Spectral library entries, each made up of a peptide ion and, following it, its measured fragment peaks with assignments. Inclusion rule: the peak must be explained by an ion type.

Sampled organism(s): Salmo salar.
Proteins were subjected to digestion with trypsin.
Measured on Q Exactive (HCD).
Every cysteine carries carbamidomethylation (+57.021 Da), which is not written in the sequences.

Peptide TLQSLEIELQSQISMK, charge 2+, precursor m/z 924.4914
129.1024 [100] [y1-H2O] | 147.1128 [33] [y1] | 187.1439 [78] [a2] | 197.1281 [19] [b2-H2O] | 198.0869 [20] [int. QS-H2O] |
215.1380 [39] [b2] | 216.0975 [28] [int. QS] | 311.1709 [29] [int. LQS-H2O] | 329.1806 [25] [int. LQS] | 365.1841 [40] [y3] |
412.2229 [29] [b4-H2O] | 478.2667 [21] [y4] | 693.3554 [80] [y6] | 1063.5477 [31] [y9] | 1176.6287 [38] [y10] |
1305.6737 [75] [y11] | 1505.7809 [31] [y13]
Confidence in the match: secure, 99%

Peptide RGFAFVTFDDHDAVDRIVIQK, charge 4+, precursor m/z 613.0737
173.1289 [5] [int. VT-CO] | 201.1241 [5] [int. VT] | 242.1501 [4] [int. IQ] | 253.0938 [9] [int. DH] | 257.1607 [9] [y2-H2O] |
258.1451 [25] [y2-NH3] | 275.1716 [5] [y2] | 361.2009 [4] [b3] | 368.1190 [8] [int. DDH] | 390.2128 [4] [b7 2+] |
404.2405 [16] [a4] | 432.2354 [65] [b4] | 551.3090 [48] [a5] | 578.8435 [5] [y10 2+] | 579.3040 [100] [b5] |
647.3707 [15] [y11 2+] | 650.3784 [36] [a6] | 654.9879 [7] [b17 3+] | 678.3707 [43] [b6] | 688.0106 [15] [b18 3+] |
704.8245 [6] [b12 2+] | 739.4846 [5] [y6-NH3] | 756.5041 [8] [y6] | 761.4150 [9] [b7-H2O] | 762.3969 [18] [y13 2+] |
779.4214 [18] [b7] | 835.9260 [7] [y14 2+] | 886.4616 [7] [y15 2+] | 1031.5022 [7] [b18 2+] | 1156.5284 [8] [b10]
Confidence in the match: secure, 99%

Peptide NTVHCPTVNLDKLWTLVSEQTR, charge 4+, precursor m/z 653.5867
187.1082 [2] [int. VS] | 188.1047 [3] [a2] | 201.1241 [2] [int. TV] | 216.0973 [4] [b2] | 217.0815 [3] [int. SE] |
237.1342 [3] [int. VH] | 244.1281 [2] [int. DK] | 276.1669 [2] [y2] | 345.1392 [3] [int. SEQ] | 396.6768 [3] [b7-H2O 2+] |
397.1704 [5] [b7-NH3 2+] | 404.2239 [21] [y3] | 452.2253 [11] [b4] | 512.2391 [2] [b9 2+] | 533.2684 [12] [y4] |
612.2550 [17] [b5] | 620.2999 [100] [y5] | 701.3611 [3] [y6-H2O] | 719.3686 [40] [y6] | 792.3425 [4] [b7-H2O] |
810.3550 [5] [b7] | 832.4574 [16] [y7] | 909.4136 [3] [b8] | 933.5021 [10] [y8] | 1119.5770 [14] [y9] |
1136.5547 [8] [b10] | 1232.6708 [7] [y10] | 1251.5853 [3] [b11]
Confidence in the match: secure, 99%